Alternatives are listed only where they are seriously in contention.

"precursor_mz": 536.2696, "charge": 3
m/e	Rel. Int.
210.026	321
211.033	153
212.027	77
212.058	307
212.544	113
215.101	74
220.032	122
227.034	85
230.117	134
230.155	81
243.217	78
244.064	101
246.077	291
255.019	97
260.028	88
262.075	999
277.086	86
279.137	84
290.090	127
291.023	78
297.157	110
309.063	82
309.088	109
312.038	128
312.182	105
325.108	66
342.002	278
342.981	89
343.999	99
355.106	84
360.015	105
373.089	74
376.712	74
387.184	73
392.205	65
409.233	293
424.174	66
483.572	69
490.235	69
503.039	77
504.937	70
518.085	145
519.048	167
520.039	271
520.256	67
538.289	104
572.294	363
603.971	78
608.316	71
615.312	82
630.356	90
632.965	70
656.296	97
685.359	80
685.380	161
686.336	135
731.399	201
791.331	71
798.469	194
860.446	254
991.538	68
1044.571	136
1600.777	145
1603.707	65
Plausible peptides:
- TGTETM[Oxidation]TALLYPHR: 90%
Modified residues: oxidation on M6
Molecular formula: C69H111N19O23S
Precursor error: +3.0 ppm
Matched intensity: 14%
Bonds covered: 5 of 13
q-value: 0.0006
Protein: Lon protease homolog, mitochondrial (PIM1, P36775)
Protein positions: 263-276
Precursor neutral mass: 1605.787 Da
Fragment annotation: y2 at 312.182, y3-NH3 at 392.205, y3 at 409.233, y4 at 572.294, y5 at 685.380, b8-H2O at 791.331, y6 at 798.469

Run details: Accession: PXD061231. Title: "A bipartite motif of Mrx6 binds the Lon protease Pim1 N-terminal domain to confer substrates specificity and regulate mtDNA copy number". Sample source (organism): Saccharomyces cerevisiae. Isolated mitochondria solubilised in urea/thiourea, reduced, alkylated, trypsin digested (or on-bead digestion after immunoprecipitation), C18 stage-tip desalting; nano-LC C18 90 min gradient on Impact II Q-TOF, data-dependent top-18 MS/MS. Recorded for this sample: material: mitochondria. enzyme=trypsin. Instrument used: impact II. Fragment peaks have been charge-reduced to 1+ wherever their charge could be determined.